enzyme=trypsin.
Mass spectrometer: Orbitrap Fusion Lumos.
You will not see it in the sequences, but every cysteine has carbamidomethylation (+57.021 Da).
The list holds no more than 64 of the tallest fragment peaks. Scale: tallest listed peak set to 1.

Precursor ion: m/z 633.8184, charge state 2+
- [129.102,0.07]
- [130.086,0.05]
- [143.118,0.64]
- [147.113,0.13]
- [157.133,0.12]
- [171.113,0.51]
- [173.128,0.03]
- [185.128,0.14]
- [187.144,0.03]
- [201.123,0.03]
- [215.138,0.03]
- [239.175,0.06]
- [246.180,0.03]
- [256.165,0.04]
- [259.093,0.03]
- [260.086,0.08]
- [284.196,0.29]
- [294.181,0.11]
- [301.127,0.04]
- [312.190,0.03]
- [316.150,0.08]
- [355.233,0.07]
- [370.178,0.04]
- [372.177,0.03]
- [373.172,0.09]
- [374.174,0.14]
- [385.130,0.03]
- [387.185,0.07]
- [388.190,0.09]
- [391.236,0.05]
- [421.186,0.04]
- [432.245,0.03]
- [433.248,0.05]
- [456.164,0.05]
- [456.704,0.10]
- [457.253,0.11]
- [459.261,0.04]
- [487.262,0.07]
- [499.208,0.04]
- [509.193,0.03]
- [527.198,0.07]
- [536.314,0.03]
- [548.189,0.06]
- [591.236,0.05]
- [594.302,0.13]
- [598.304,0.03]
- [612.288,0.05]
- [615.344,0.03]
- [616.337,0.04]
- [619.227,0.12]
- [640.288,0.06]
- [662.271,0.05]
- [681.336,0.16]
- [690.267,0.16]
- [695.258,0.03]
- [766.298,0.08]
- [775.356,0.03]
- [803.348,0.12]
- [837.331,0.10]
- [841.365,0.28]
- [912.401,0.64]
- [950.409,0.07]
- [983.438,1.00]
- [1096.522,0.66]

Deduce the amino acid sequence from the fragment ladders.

For the precursor at m/z 633.8184 in charge state 2+, the neutral mass is 1265.622 Da.

y ions: C-terminus first, starting mass water plus a proton (19.018):
y1 147.113: +128.095 = K
y2 294.181: +147.068 = F
y4 594.302: +300.121 = perhaps H + Y, or N + W (order unknown)
y5 681.336: +87.034 = S
y6 841.365: +160.029 = C(+57.02)
y7 912.401: +71.036 = A
y8 983.438: +71.037 = A
y9 1096.522: +113.084 = L/I
Step from the final y ion to the whole peptide (MH+): 170.11 = perhaps A + V, or G + L/I (order unknown)

From the N-terminus, the b series, with one proton (1.007) as its origin:
b2 171.113: +170.106 = perhaps A + V, or G + L/I (order unknown)
b3 284.196: +113.083 = L/I
b4 355.233: +71.037 = A

Result: <gap 170.106>LAACS<gap 300.121>FK, incomplete where a mass is shown. Mass does not tell L from I, so L stands for either.

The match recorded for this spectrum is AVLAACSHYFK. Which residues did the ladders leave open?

170.106 = AV (calculated 170.106)
300.121 = HY (calculated 300.122)
Calculated mass 1265.623 Da; observed 1265.622 Da.

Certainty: almost certain
Interpreted peaks: y1-H2O at 129.10, y1-NH3 at 130.09, a2 at 143.12, y1 at 147.11, internal LA-CO at 157.13, b2 at 171.11, internal LA at 185.13, internal LAA at 256.17, b3 at 284.20, y2 at 294.18, internal HY at 301.13, b4 at 355.23, internal CSH at 385.13, y6++ at 421.19, internal ACSH at 456.16, y7++ at 456.70, internal CSHY at 548.19, y4 at 594.30, y10++ at 598.30, y5 at 681.34, y6 at 841.37, y7 at 912.40, y8 at 983.44, y9 at 1096.52